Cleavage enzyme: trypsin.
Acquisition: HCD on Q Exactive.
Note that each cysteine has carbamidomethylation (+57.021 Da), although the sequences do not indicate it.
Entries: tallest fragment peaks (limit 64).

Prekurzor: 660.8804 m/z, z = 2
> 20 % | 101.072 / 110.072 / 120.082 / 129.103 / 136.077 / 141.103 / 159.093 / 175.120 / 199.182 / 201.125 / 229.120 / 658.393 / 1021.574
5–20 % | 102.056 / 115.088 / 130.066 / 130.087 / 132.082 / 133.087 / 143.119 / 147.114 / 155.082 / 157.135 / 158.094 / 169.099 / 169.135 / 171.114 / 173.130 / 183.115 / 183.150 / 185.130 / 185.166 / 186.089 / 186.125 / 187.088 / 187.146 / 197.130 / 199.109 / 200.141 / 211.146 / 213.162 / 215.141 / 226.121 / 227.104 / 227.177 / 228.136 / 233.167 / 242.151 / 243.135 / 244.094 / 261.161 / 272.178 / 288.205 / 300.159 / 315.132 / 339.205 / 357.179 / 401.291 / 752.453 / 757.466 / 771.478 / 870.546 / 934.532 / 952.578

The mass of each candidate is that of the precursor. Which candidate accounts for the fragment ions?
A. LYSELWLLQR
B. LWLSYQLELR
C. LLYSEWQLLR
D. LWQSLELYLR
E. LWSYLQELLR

Candidate E.

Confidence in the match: 0.99
Peak assignments:
m/z 101.072: imm. Q
m/z 102.056: imm. E
m/z 136.077: imm. Y
m/z 158.094: y1-NH3
m/z 159.093: imm. W
m/z 175.120: y1
m/z 272.178: a2
m/z 288.205: y2
m/z 401.291: y3
m/z 658.393: y5
m/z 771.478: y6
m/z 1021.574: y8